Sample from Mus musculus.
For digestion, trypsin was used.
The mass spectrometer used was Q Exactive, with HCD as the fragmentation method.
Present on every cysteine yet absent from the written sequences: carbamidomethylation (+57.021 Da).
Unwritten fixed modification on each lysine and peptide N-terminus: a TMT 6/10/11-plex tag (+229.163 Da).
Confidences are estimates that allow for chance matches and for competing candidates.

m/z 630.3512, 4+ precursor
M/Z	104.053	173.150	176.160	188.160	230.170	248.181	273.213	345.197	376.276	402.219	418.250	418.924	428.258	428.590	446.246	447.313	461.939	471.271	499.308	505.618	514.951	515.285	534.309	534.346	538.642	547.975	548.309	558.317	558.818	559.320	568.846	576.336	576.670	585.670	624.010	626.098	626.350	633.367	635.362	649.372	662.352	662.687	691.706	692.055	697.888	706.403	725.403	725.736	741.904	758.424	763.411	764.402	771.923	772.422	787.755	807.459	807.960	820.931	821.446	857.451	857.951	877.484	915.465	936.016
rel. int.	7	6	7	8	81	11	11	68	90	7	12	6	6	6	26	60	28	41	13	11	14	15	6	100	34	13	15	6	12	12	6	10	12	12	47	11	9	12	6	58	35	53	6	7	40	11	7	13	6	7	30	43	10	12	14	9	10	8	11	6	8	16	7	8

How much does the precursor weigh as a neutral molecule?
Subtract 1.00728 from the m/z and multiply the result by 4: 2517.376 Da.

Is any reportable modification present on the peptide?
Negative.

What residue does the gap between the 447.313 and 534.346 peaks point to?
The interval measures 87.033 and matches serine (S), residue mass 87.032.

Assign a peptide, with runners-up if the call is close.
1. DTPPKREEMVLDDSAK: near certain

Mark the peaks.
376.276 → y1
447.313 → y2
534.346 → y3
649.372 → y4
764.402 → y5
877.484 → y6
725.403 → y15 3+
345.197 → b1
446.246 → b2
499.308 → b5 2+
428.258 → b7 3+
706.403 → b8 2+
471.271 → b8 3+
771.923 → b9 2+
514.951 → b9 3+
547.975 → b10 3+
585.670 → b11 3+
624.010 → b12 3+
662.352 → b13 3+
568.846 → b6-NH3 2+
633.367 → b7-NH3 2+
697.888 → b8-NH3 2+
763.411 → b9-NH3 2+
418.250 → a2
626.098 → p-NH3 4+
104.053 → imm(M)
230.170 → tag ion
428.590 → b7 3+ isotope
515.285 → b9 3+ isotope
548.309 → b10 3+ isotope
626.350 → p-NH3 4+ isotope
662.687 → b13 3+ isotope
725.736 → y15 3+ isotope
772.422 → b9 2+ isotope